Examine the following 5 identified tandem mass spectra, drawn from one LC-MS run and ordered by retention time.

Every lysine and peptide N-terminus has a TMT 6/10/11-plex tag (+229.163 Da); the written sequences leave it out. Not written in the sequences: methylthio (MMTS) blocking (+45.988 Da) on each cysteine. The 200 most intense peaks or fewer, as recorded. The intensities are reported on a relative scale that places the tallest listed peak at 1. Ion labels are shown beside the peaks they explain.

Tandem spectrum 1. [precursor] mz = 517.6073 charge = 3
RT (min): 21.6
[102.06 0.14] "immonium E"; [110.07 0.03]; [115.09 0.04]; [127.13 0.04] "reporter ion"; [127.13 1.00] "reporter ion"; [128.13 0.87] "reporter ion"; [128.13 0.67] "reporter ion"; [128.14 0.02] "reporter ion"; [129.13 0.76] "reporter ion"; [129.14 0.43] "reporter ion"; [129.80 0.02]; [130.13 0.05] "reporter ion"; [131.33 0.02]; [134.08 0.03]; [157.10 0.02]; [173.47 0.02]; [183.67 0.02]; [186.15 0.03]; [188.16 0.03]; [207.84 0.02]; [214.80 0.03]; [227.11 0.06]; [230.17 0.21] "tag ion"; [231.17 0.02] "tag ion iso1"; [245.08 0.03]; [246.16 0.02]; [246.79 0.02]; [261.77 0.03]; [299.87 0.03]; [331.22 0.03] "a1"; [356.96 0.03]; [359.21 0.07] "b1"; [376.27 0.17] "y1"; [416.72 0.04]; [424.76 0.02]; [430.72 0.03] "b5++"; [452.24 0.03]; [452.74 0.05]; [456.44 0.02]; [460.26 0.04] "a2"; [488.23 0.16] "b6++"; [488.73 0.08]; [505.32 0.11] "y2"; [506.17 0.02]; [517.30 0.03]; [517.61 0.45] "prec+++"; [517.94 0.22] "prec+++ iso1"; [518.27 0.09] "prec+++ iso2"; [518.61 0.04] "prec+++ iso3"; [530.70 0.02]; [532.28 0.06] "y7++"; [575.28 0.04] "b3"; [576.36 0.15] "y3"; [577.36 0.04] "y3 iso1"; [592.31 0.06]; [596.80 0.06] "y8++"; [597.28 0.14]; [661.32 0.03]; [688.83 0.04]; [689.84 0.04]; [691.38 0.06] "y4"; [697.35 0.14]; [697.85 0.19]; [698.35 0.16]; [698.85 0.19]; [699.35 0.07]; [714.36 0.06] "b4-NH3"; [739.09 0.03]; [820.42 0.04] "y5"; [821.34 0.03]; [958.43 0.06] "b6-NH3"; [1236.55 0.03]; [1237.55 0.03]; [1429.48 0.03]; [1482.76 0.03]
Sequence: EESREDAEK
Conf.: secure
Theoretical neutral mass: 1549.7990 Da; Mass error: +0.7 ppm; Species: Oryctolagus cuniculus; Order taken from the database: none

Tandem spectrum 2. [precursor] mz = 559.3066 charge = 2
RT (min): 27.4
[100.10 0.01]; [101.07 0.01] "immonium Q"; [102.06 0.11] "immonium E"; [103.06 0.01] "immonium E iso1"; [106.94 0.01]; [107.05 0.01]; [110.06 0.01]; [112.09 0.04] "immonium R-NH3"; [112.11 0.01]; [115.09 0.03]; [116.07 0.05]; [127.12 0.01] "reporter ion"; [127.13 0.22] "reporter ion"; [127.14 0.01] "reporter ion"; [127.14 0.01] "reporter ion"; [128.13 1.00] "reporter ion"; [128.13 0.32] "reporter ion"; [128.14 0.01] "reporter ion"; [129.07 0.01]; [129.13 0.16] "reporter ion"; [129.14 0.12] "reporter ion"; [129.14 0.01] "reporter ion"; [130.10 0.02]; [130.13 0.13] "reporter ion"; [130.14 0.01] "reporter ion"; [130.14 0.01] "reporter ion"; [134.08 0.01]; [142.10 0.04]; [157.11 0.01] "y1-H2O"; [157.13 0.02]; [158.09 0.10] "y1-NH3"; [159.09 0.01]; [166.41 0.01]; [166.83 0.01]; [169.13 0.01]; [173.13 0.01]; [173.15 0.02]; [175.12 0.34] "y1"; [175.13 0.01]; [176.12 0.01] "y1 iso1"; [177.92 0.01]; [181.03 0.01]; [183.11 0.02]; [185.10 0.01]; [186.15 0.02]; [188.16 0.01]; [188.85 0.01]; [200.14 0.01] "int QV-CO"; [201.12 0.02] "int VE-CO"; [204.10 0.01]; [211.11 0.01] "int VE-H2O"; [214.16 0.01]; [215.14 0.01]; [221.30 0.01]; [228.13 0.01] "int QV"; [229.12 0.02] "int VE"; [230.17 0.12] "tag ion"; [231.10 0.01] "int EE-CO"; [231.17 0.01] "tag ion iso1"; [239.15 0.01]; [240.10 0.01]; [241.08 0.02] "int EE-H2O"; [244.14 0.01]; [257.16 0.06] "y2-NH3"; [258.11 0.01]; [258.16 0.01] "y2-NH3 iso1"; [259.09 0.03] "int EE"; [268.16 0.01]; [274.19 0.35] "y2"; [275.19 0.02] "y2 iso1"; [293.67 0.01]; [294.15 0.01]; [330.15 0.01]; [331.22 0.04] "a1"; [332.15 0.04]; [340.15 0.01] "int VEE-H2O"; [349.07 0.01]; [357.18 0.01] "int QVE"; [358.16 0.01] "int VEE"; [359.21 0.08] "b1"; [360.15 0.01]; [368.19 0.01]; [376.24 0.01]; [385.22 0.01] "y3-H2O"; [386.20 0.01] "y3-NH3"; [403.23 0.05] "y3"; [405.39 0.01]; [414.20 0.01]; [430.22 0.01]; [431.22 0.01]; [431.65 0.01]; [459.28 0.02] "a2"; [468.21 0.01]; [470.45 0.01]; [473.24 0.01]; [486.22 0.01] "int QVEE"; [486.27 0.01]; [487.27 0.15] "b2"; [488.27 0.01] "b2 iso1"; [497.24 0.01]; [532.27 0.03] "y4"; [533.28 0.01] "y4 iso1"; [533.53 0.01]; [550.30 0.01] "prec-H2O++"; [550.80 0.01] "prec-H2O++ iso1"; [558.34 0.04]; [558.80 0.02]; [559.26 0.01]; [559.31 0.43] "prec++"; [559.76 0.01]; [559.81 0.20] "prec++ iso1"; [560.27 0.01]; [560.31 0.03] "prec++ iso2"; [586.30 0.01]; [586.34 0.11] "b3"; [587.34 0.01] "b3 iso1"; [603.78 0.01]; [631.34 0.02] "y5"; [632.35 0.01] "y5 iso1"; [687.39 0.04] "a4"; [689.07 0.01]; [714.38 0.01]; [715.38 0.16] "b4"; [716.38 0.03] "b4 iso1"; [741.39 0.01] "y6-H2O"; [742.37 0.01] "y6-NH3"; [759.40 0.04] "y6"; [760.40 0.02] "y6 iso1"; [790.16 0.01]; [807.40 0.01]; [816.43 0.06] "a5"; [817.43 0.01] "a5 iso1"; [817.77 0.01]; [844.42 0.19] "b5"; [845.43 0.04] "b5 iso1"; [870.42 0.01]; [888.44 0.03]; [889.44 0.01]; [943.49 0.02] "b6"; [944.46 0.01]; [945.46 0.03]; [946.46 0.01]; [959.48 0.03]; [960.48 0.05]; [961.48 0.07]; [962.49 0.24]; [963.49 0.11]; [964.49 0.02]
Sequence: EQVEEVR
Conf.: secure
Theoretical neutral mass: 1116.5978 Da; Mass error: +0.8 ppm; Species: Oryctolagus cuniculus; Order taken from the database: none

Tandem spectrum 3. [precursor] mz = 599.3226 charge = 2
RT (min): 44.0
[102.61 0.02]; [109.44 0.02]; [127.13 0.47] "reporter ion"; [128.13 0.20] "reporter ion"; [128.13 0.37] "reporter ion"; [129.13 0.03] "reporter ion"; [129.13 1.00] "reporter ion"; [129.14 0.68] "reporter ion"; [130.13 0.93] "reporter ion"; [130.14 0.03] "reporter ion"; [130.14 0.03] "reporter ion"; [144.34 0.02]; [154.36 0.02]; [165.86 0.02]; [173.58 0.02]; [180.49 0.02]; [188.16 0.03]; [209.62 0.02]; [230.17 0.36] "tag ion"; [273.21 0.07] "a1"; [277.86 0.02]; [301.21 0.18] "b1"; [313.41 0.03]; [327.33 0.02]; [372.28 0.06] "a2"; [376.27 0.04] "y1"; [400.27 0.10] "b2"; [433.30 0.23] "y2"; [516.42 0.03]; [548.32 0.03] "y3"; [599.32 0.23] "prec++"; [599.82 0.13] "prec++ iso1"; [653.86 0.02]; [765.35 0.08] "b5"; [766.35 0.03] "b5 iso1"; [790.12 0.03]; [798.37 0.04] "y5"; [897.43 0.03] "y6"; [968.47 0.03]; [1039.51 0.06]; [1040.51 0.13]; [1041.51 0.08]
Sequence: AVCTDGK
Conf.: secure
Theoretical neutral mass: 1196.6299 Da; Mass error: +0.6 ppm; Species: Oryctolagus cuniculus; Order taken from the database: C3-T4

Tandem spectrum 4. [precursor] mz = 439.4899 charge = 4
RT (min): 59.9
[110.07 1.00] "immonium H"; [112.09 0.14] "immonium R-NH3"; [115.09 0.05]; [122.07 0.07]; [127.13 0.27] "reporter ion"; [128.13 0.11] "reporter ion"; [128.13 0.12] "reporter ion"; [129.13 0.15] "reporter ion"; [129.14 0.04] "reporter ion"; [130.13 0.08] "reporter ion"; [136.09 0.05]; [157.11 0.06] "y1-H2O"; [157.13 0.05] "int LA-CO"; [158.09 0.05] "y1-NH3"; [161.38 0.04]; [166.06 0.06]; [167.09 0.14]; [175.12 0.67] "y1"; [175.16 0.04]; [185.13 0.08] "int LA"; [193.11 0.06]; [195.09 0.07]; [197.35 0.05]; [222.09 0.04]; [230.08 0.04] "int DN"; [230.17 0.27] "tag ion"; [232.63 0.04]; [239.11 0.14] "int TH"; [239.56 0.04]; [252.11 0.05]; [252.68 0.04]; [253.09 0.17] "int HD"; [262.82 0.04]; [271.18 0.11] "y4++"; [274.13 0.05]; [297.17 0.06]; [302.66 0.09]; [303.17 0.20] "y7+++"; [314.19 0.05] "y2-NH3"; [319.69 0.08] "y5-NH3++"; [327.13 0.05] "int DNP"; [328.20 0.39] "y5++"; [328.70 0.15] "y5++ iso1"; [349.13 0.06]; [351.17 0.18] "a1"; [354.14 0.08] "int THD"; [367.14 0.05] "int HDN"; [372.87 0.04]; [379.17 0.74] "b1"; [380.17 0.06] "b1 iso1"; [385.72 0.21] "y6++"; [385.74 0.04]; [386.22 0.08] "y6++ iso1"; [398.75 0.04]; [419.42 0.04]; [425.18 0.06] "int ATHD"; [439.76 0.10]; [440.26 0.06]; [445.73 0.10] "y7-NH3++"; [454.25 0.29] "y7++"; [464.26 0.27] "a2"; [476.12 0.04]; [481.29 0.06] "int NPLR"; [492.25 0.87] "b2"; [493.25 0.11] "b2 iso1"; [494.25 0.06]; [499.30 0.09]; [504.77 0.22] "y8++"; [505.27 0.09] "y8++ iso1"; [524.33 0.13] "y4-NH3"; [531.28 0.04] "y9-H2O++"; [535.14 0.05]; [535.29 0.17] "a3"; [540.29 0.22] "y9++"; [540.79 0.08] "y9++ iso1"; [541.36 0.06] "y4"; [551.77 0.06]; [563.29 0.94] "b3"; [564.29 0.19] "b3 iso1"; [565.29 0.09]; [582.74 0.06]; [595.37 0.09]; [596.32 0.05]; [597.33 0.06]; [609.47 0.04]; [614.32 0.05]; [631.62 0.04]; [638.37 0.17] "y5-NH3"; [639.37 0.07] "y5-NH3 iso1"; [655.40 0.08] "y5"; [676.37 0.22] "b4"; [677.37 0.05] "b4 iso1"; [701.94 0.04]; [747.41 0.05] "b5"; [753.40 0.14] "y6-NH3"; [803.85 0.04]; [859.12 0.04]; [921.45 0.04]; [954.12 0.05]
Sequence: CLALATHDNPLRR
Conf.: secure
Theoretical neutral mass: 1753.9283 Da; Mass error: +1.3 ppm; Order taken from the database: P10-R12

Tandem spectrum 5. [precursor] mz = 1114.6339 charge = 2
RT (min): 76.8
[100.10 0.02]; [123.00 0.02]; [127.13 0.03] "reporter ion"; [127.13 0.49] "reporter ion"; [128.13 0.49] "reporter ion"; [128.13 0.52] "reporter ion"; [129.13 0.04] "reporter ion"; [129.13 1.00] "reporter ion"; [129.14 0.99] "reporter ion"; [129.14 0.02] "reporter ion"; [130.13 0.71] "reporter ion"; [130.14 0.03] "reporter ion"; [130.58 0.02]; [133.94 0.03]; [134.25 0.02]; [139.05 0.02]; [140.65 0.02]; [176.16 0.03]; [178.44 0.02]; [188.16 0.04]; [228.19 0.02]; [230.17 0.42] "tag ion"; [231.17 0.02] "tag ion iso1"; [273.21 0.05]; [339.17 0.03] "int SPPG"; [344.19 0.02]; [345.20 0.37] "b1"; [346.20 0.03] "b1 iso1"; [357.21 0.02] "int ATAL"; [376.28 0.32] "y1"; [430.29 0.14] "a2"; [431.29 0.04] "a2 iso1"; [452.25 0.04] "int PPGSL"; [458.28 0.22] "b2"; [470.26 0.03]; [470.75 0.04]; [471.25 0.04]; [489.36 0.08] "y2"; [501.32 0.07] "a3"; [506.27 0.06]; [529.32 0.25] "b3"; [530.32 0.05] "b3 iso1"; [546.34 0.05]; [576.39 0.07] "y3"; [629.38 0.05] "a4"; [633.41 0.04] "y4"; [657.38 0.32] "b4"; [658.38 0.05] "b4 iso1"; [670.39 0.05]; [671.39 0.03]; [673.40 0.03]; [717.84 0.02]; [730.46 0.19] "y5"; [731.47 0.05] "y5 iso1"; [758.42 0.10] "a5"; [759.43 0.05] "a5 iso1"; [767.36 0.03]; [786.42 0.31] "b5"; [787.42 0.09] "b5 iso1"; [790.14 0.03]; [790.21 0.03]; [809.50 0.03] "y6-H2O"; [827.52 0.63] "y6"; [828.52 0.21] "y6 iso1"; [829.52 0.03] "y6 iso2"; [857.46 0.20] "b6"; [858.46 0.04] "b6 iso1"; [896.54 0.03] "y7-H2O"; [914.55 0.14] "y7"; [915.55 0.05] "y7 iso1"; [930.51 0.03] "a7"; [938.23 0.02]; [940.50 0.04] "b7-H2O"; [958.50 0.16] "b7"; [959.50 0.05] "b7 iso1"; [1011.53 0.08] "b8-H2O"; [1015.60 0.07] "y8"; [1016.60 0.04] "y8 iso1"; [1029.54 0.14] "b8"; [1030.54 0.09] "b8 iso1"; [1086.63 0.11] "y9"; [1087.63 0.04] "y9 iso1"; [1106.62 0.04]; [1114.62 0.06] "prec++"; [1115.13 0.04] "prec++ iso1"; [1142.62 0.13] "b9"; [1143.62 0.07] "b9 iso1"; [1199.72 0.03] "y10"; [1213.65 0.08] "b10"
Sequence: DLAQEATALATSPPGSLK
Conf.: secure
Theoretical neutral mass: 2227.2466 Da; Mass error: +3.0 ppm; Species: Oryctolagus cuniculus; Order taken from the database: none

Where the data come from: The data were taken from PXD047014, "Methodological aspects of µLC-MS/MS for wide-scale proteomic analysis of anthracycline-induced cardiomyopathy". The sample was obtained from Oryctolagus cuniculus. The sample: strain: New Zealand White; material: left ventricular myocardium; tmt channels: daunorubicin-treated and saline control, 3 animals each. Proteolytic enzyme: trypsin. Tandem mass spectra were obtained on Q Exactive by means of HCD fragmentation.